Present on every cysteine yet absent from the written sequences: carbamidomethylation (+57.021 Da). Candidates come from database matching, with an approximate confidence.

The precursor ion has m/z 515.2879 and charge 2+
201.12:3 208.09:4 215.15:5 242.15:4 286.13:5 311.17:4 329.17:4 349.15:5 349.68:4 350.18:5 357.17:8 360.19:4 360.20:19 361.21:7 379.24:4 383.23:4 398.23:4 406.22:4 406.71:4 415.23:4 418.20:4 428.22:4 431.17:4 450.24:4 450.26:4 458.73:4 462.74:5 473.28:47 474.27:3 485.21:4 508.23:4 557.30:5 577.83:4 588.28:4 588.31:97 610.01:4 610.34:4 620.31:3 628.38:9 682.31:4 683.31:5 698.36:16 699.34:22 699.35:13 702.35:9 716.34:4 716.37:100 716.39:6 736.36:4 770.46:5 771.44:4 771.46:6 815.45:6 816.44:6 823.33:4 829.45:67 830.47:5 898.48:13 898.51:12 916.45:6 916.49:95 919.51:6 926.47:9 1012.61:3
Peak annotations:
* 360.20 = y3
* 473.28 = y4
* 588.31 = y5
* 716.37 = y6
* 829.45 = y7
* 415.23 = y7²⁺
* 916.49 = y8
* 201.12 = b2
* 557.30 = b5
* 698.36 = y6-H2O
* 699.34 = y6-NH3
* 349.68 = y6-H2O²⁺
* 406.22 = y7-H2O²⁺
* 406.71 = y7-NH3²⁺
* 898.48 = y8-H2O
* 428.22 = internal QDIA
Top hit: ISLQDIANR, probability 99%
PTMs: none
Share of listed intensity explained: 67%
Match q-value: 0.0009
Protein: Vitamin B12 import ATP-binding protein BtuD (NEF87_000726, A0ABY6HLQ3)
Protein positions: 182-190
Taxon: Candidatus Lokiarchaeum

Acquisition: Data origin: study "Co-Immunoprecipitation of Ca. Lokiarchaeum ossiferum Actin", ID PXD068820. The sample material stems from Candidatus Lokiarchaeum ossiferum. Peptides were generated by digestion with trypsin. Spectrometer: timsTOF HT.